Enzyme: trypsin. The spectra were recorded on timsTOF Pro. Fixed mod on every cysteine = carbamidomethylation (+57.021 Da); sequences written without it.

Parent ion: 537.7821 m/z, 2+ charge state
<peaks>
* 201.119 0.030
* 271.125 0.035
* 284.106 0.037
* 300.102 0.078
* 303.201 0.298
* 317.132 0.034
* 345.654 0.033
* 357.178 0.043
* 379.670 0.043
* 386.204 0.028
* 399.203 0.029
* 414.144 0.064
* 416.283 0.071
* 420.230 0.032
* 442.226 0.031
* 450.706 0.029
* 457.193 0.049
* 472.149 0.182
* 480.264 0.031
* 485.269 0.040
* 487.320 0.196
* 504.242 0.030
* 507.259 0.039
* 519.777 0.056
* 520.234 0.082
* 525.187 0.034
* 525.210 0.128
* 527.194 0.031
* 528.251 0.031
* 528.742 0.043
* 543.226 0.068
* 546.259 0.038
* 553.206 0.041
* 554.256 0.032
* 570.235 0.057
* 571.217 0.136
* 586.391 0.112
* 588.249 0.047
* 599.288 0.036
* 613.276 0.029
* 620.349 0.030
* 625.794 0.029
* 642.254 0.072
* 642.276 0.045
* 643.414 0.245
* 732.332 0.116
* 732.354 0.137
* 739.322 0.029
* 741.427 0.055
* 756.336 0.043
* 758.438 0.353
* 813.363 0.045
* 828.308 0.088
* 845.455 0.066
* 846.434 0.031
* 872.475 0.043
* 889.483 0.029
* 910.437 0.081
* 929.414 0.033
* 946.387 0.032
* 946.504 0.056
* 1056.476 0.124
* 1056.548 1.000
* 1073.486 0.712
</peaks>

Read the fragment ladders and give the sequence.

Precursor m/z 537.7821 at 2+ works out to 1073.550 Da neutral mass.

y ladder, read from the C-terminal end, beginning with water plus a proton (19.018):
y ion 303.201: +284.183 = tentatively K + R, order unknown
y ion 416.283: +113.082 = L/I
y ion 487.320: +71.037 = A
y ion 586.391: +99.071 = V
y ion 643.414: +57.023 = G
y ion 758.438: +115.024 = D
y ion 889.483: +131.045 = M
y ion 946.504: +57.021 = G
From the last y ion up to MH+: 128.05 = Q

Starting from a proton (1.007), the b series reads from the N-terminus:
b ion 317.132: +316.125 = tentatively C(+57.02) + R, order unknown
b ion 588.249: +271.117 = tentatively D + R, order unknown

Combined: QGMDGVAL[284.183]. These steps give only the mass of each gap. Leu and Ile weigh the same, so both are written L.

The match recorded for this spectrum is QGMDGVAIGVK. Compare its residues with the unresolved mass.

Gap 284.183 -> GVK (284.185)
Whole peptide: calculated 1073.554 Da, measured 1073.550.

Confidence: almost certain
Peaks accounted for:
* 758.44 = y8
* 303.20 = y3
* 643.41 = y7
* 487.32 = y5
* 472.15 = b5-NH3
* 571.22 = b6-NH3
* 586.39 = y6
* 910.44 = b10-H2O
* 300.10 = b3-NH3
* 642.25 = b7-NH3
* 416.28 = y4
* 414.14 = b4-H2O
* 570.24 = b6-H2O
* 946.50 = y10
* 741.43 = y8-NH3
* 588.25 = b6
* 317.13 = b3
* 889.48 = y9